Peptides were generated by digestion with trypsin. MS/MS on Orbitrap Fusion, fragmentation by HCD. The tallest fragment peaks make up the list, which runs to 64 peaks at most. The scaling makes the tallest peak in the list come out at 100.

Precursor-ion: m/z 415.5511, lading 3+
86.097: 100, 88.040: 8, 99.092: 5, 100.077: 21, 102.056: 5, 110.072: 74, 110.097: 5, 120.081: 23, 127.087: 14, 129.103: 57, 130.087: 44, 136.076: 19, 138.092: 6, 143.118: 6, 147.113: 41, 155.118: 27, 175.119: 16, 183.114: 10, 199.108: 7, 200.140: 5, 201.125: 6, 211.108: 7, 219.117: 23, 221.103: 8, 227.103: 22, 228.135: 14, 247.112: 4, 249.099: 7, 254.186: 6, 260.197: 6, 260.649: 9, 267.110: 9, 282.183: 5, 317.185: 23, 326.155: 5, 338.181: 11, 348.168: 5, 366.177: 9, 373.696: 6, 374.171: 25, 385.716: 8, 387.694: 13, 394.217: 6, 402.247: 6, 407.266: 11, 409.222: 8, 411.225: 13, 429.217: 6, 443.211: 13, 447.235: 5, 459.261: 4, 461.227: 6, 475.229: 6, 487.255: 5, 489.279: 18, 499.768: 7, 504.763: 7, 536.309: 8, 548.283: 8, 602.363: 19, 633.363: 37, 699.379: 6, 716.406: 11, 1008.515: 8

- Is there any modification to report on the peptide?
  Yes, this peptide has oxidation on M1.

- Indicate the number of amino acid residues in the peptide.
  Its length is 10 residues.

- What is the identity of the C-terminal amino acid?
  Lysine, symbol K.

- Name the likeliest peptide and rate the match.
  * M[+15.9949]VVEHPEFLK, probability 99%

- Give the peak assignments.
  86.097 is imm(L/I) | 102.056 is imm(E) | 110.072 is imm(H) | 120.081 is imm(F) | 129.103 is y1-H2O | 130.087 is y1-NH3 | 147.113 is y1 | 183.114 is b2-CH4SO | 199.108 is PE-CO internal | 219.117 is a2 | 227.103 is PE internal | 247.112 is b2 | 249.099 is EH-H2O internal | 260.197 is y2 | 267.110 is EH internal | 282.183 is b3-CH4SO | 317.185 is y5^2+ | 348.168 is VEH-H2O internal | 366.177 is VEH internal | 374.171 is PEF internal | 385.716 is y6^2+ | 394.217 is prec-CH4SO^3+ | 407.266 is y3 | 411.225 is b4-CH4SO | 487.255 is PEFL internal | 499.768 is y8^2+ | 536.309 is y4 | 548.283 is b5-CH4SO | 633.363 is y5

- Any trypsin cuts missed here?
  Zero missed sites.